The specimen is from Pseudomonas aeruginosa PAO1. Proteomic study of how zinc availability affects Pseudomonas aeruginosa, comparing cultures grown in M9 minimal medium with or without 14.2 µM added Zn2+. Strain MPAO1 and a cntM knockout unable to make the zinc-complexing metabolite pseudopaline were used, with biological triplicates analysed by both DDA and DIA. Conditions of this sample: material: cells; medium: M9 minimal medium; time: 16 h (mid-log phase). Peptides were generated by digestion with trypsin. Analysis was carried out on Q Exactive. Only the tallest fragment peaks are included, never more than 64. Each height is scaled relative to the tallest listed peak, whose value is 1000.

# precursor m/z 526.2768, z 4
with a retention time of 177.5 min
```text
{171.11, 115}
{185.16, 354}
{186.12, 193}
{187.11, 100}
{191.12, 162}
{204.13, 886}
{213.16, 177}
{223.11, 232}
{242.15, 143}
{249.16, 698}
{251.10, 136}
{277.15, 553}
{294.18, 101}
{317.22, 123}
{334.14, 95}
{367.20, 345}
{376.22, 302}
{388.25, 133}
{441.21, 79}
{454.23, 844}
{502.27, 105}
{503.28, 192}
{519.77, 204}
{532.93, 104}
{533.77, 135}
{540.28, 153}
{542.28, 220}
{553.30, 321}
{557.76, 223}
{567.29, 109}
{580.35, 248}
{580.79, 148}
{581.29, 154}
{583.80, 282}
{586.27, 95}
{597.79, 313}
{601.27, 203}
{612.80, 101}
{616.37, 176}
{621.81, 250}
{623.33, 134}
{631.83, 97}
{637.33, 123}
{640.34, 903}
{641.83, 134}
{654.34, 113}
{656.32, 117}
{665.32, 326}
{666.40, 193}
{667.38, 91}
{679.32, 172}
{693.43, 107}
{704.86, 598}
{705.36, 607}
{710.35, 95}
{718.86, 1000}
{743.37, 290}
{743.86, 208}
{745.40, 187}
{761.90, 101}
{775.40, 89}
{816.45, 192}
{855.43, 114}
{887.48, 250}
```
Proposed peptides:
- YLVLQGVSPAQLELVSYGK with a calcium ion in place of two protons (+37.947 Da) (unlocalised), probable, 90%
Source protein: Peptidoglycan-associated lipoprotein (pal, Q9I4Z4)
Fragment ions: {"204.13": "y(2)", "367.20": "y(3)", "454.23": "y(4)", "553.30": "y(5)", "621.81": "y(11)^2", "665.32": "y(12)^2", "743.37": "y(14)^2", "277.15": "b(2)", "376.22": "b(3)", "186.12": "y(2)-18", "187.11": "y(2)-17", "612.80": "y(11)-18^2", "656.32": "y(12)-18^2", "855.43": "y(16)-17^2", "249.16": "a(2)"}